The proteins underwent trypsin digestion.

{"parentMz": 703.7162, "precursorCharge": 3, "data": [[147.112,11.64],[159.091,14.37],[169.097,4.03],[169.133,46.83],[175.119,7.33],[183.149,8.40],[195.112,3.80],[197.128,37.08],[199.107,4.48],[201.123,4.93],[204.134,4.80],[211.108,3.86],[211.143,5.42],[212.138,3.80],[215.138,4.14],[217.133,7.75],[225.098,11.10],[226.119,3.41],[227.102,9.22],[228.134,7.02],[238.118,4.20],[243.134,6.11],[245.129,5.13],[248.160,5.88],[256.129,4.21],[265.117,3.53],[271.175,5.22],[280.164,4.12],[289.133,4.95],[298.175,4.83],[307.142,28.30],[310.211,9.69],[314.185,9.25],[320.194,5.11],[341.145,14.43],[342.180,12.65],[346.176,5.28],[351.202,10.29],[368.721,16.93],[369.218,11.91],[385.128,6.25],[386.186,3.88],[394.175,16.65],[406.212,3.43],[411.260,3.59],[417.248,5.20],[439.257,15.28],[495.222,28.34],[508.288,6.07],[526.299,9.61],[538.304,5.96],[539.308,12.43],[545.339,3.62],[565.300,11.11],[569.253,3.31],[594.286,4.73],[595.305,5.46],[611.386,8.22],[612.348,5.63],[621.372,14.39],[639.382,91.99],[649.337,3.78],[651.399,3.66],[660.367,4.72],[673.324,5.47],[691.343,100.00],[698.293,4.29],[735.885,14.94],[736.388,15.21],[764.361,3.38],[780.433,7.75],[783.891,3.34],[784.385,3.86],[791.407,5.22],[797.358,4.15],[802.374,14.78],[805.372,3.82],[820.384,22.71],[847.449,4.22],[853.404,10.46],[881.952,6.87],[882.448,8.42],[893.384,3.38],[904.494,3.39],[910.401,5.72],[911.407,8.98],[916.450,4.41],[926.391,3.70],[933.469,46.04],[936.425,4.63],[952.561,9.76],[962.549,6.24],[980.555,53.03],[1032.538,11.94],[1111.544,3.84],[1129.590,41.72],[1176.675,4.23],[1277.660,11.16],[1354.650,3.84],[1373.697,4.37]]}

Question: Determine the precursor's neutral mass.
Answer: Neutral mass = 3 × (m/z − 1.00728) = 2108.127 Da.

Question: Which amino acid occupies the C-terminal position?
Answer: Lysine, i.e. K.

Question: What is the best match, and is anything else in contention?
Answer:
#1 KAAPASIPPFPVLEPVTSC(cam)K: confident, 99%

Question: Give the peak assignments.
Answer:
m/z 147.112: y1
m/z 169.097: int(AP)
m/z 169.133: int(PV-CO)
m/z 183.149: int(IP-CO)
m/z 195.112: int(PP)
m/z 197.128: int(PV)
m/z 199.107: int(EP-CO)
m/z 201.123: int(SI)
m/z 211.143: int(IP)
m/z 215.138: int(LE-CO)
m/z 217.133: int(PF-CO)
m/z 227.102: int(EP)
m/z 238.118: int(PAS-H2O)
m/z 243.134: int(LE)
m/z 245.129: int(PF)
m/z 256.129: int(PAS)
m/z 271.175: b3
m/z 280.164: int(SIP-H2O)
m/z 289.133: y5-NH3 2+
m/z 298.175: int(SIP)
m/z 307.142: y2
m/z 310.211: int(PVL)
m/z 320.194: b7 2+
m/z 342.180: int(PPF)
m/z 346.176: y6 2+
m/z 351.202: b4-NH3
m/z 368.721: b8 2+
m/z 394.175: y3
m/z 417.248: b9 2+
m/z 439.257: int(PVLE)
m/z 495.222: y4
m/z 508.288: b6-H2O
m/z 526.299: b6
m/z 538.304: int(PPFPV)
m/z 539.308: b11 2+
m/z 565.300: y10 2+
m/z 594.286: y5
m/z 611.386: a7
m/z 621.372: b7-H2O
m/z 639.382: b7
m/z 691.343: y6
m/z 735.885: y13 2+
m/z 736.388: y13 2+ M+1
m/z 802.374: y7-H2O
m/z 820.384: y7
m/z 916.450: y8-NH3
m/z 933.469: y8
m/z 952.561: a10
m/z 962.549: b10-H2O
m/z 980.555: b10
m/z 1032.538: y9
m/z 1129.590: y10
m/z 1176.675: b12